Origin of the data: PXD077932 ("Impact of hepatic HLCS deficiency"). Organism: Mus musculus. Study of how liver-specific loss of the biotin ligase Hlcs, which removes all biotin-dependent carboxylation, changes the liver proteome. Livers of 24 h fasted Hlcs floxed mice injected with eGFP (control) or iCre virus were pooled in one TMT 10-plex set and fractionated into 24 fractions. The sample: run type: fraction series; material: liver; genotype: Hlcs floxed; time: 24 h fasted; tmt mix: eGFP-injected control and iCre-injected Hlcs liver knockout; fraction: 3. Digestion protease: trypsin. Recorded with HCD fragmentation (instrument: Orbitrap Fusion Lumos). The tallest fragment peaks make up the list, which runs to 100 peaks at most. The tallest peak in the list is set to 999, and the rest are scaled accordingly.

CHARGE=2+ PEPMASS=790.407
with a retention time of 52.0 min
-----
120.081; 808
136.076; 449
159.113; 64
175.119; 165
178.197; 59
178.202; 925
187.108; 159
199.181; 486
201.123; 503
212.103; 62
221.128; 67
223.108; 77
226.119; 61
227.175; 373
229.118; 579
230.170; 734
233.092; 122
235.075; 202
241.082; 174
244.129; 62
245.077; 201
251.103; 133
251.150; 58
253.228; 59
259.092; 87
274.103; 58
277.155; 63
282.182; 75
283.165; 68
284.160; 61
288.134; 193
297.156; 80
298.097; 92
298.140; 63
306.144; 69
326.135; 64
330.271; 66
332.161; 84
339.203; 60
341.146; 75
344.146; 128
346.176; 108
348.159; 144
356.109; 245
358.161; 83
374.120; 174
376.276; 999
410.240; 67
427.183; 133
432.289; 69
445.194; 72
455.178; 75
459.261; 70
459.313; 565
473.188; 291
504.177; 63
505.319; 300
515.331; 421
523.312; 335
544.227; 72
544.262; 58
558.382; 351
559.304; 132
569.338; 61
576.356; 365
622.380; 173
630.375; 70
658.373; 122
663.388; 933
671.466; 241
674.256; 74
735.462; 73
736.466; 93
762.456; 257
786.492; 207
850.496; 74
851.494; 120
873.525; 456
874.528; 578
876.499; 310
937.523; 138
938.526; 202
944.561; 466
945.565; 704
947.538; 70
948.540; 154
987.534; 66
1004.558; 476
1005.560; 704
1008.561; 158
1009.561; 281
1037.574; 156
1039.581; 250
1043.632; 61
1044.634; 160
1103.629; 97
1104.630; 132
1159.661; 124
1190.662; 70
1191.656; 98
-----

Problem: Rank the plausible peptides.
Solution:
1. VEEDVASDLVM(+15.99)K(+229.16) 99%

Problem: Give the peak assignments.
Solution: 201.123 -> a2; 229.118 -> b2; 230.170 -> intact tag; 358.161 -> b3; 376.276 -> y1; 445.194 -> a4; 455.178 -> b4-H2O; 459.313 -> y2-CH4SO; 473.188 -> b4; 523.312 -> y2; 558.382 -> y3-CH4SO; 622.380 -> y3; 671.466 -> y4-CH4SO; 735.462 -> y4; 786.492 -> y5-CH4SO; 850.496 -> y5; 873.525 -> y6-CH4SO; 937.523 -> y6; 944.561 -> y7-CH4SO; 1008.561 -> y7; 1043.632 -> y8-CH4SO

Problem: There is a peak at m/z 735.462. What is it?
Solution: The ion y4 accounts for m/z 735.462: the last 4 residues (LVMK), charge 1+.